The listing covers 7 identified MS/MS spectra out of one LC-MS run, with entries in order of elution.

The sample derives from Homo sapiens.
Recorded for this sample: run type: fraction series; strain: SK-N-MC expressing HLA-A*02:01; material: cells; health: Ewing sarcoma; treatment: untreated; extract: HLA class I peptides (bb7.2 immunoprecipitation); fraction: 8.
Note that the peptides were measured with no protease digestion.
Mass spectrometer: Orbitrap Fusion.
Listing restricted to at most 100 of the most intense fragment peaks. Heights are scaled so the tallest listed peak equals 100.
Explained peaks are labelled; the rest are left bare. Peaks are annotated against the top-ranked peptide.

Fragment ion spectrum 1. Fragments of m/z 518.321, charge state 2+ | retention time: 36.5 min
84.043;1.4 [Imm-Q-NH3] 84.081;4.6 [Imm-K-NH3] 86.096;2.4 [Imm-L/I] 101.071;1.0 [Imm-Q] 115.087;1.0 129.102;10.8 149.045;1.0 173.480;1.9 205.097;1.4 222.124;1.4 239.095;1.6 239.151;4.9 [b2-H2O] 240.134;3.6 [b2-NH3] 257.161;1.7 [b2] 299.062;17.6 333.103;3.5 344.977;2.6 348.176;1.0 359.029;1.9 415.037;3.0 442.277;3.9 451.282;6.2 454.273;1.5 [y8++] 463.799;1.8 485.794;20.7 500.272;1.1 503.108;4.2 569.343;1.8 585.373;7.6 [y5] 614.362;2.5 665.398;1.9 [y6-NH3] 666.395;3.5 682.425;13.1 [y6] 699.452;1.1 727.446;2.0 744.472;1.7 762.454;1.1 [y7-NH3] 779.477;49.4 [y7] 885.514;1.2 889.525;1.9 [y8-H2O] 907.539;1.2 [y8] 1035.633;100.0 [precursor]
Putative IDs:
#1 KQPPPSIRL [high]
Species: Homo sapiens

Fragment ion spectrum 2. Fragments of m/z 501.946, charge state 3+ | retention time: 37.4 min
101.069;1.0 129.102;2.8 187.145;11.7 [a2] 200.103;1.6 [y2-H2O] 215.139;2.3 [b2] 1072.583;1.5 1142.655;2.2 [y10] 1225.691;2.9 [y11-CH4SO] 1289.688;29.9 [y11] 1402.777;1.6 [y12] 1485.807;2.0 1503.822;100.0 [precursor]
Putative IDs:
#1 TIM[Oxidation]NQEKLAKLQA [fairly high]
Species: Homo sapiens

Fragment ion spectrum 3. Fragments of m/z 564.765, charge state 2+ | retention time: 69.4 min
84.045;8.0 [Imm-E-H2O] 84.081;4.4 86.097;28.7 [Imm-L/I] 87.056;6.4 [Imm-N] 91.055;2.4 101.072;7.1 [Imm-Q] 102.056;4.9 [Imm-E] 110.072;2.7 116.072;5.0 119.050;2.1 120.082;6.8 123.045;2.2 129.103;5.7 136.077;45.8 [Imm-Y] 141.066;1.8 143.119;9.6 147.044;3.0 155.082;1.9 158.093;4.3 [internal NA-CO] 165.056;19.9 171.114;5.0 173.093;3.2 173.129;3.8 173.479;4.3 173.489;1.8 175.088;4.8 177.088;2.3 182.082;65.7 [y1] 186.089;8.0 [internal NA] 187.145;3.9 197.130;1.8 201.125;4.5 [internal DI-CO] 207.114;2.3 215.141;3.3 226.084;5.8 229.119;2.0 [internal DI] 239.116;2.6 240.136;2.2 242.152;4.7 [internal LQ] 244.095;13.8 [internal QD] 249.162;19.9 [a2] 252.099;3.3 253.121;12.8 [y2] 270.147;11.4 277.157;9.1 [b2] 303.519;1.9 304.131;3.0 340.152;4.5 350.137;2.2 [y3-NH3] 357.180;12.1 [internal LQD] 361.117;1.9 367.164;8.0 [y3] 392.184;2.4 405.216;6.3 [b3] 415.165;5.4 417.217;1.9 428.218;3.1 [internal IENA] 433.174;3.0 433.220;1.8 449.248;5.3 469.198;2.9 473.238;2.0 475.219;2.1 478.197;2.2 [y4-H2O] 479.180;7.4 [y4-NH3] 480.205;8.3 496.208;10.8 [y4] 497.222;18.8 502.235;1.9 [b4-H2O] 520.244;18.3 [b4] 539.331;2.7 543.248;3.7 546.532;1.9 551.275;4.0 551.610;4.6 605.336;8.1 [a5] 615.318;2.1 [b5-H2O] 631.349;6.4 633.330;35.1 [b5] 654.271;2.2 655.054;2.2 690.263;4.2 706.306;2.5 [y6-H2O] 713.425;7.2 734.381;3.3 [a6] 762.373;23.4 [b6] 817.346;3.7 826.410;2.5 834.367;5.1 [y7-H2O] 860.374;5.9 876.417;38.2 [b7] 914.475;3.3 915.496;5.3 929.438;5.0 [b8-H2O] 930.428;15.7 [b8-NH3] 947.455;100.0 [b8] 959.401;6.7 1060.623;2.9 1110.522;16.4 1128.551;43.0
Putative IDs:
#1 YLQDIENAY [high]
Species: Homo sapiens

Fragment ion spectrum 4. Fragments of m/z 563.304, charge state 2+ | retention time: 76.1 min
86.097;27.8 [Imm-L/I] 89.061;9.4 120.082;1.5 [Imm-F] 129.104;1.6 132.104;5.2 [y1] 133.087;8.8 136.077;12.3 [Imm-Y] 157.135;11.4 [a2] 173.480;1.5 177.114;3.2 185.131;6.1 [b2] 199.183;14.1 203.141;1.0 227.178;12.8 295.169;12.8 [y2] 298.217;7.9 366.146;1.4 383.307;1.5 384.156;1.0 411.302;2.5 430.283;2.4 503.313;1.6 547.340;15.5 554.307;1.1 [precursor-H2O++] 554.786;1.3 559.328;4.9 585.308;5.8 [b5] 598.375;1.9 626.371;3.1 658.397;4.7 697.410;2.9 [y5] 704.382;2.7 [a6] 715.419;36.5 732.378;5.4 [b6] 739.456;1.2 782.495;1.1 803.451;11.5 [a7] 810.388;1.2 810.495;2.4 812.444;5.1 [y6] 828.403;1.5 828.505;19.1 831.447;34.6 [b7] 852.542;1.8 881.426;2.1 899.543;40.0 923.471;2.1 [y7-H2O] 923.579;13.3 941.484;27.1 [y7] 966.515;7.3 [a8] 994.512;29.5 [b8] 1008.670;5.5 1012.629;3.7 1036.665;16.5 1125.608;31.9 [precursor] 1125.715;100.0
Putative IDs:
#1 AIEDRFVYI [high]
Species: Homo sapiens
Probably co-isolated: LLALGVERALA, 2+, precursor 563.35. Ions: y2 203.141, b2 227.178, b3 298.217, b4 411.302, y4 430.283, y5 559.328, y6 658.397, y7 715.419, y8 828.505, b8 852.542, y9 899.543, b9 923.579, y10 1012.629, b10 1036.665

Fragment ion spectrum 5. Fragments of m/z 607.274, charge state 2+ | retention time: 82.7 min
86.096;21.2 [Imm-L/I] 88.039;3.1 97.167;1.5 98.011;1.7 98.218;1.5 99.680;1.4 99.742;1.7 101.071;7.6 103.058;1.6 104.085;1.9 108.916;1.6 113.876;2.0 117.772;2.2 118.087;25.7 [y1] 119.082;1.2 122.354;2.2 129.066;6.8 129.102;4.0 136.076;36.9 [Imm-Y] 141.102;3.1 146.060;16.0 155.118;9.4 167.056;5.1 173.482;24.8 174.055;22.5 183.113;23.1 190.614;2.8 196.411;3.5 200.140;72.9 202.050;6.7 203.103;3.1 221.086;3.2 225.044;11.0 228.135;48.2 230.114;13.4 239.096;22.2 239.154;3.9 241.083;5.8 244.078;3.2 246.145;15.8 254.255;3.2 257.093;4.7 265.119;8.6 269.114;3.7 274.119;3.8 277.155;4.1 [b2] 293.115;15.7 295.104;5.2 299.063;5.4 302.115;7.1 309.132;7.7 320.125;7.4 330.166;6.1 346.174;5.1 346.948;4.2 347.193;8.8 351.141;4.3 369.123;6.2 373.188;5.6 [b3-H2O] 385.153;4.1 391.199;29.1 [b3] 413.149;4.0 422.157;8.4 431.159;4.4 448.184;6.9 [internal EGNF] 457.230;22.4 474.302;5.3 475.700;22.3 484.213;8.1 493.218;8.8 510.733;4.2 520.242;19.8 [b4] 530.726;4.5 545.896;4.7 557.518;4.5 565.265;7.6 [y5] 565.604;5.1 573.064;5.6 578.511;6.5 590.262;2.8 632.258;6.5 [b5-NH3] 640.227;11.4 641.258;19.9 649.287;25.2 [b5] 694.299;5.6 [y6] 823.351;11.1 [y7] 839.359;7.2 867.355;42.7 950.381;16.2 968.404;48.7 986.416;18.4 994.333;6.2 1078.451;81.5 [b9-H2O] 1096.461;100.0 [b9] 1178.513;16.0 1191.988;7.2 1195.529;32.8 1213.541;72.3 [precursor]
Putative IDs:
#1 YLNEEGNFEV [high]
Species: Homo sapiens

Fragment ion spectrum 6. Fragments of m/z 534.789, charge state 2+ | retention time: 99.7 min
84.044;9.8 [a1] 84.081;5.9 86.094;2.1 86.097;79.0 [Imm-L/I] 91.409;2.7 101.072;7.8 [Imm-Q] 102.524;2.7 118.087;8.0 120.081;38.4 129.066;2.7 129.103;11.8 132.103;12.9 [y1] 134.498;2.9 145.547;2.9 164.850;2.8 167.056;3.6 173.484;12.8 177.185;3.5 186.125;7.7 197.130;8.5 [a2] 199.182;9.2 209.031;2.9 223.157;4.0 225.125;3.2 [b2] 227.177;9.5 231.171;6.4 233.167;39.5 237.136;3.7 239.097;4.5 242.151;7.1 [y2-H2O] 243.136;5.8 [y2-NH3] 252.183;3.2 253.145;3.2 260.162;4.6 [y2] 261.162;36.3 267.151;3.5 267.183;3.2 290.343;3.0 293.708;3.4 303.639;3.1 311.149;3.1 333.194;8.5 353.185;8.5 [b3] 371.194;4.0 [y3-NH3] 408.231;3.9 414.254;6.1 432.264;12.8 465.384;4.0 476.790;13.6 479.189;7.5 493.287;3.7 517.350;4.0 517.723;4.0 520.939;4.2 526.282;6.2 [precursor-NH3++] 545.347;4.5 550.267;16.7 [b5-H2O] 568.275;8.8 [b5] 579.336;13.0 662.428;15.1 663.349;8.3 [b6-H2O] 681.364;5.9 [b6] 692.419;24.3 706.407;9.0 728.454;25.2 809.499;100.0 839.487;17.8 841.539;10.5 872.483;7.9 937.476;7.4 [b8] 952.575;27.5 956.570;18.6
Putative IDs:
#1 [Gln->pyro-Glu]-QLQNTIQQL [high]
Species: Homo sapiens

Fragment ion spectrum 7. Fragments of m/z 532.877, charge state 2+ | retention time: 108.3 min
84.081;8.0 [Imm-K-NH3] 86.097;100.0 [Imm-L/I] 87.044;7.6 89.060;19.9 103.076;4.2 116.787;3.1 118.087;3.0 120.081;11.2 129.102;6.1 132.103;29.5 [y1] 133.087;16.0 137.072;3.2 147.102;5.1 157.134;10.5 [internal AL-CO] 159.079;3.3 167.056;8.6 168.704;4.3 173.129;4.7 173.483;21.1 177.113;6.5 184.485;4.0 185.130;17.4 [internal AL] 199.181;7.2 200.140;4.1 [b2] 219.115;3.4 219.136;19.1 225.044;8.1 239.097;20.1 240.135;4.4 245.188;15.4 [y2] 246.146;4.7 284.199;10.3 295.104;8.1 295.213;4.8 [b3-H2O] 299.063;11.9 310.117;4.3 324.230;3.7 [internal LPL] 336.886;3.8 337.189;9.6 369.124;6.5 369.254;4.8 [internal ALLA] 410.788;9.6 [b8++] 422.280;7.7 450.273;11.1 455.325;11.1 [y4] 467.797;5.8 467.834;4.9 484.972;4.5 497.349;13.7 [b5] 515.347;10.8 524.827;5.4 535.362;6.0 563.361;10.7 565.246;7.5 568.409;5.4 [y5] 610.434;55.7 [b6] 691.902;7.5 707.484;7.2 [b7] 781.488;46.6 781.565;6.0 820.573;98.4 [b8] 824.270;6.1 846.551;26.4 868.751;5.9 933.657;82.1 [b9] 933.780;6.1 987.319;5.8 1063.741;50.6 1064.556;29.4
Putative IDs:
#1 KALLALPLLL [high]
Species: Homo sapiens